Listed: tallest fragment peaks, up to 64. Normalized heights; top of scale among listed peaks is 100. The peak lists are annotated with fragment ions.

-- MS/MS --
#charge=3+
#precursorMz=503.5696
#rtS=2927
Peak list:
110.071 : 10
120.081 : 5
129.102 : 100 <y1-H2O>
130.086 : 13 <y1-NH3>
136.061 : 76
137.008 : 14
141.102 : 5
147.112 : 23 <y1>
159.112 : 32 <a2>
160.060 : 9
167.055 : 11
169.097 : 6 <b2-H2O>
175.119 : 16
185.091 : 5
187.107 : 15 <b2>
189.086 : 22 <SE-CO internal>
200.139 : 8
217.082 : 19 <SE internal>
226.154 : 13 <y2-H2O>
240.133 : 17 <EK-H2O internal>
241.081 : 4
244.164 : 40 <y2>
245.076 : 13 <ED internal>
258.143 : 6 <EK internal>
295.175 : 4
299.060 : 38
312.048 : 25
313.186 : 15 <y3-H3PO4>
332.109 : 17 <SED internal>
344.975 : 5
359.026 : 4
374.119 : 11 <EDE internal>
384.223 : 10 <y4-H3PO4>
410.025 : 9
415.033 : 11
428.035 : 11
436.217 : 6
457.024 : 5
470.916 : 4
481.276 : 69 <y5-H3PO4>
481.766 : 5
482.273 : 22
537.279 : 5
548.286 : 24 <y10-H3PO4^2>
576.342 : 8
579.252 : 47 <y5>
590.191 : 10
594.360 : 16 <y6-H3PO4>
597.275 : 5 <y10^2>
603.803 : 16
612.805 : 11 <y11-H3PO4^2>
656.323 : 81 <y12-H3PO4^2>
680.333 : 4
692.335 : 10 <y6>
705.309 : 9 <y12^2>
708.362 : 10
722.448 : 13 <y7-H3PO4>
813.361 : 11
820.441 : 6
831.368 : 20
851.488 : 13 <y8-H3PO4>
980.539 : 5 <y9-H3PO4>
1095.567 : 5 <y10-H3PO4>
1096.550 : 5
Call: VSEDEEKLPAS(ph)PK [confident]
Mods: phosphorylation on S11
Molecular formula: C61H102N15O27P
Calculated mass: 1507.6807 Da
Precursor mass error: +4.1 ppm
Backbone bonds with an ion: 7 of 12
Measured neutral mass: 1507.687 Da

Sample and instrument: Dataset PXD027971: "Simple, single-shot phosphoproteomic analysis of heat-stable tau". Species in the dataset: Macaca mulatta and Rattus norvegicus. Conditions of this sample: material: dorsolateral prefrontal cortex; time: 7 years of age; age group: young; extract: heat-stable fraction, TiO2 phosphopeptide enrichment. Proteolytic enzyme: trypsin. The instrument in this experiment was Q Exactive.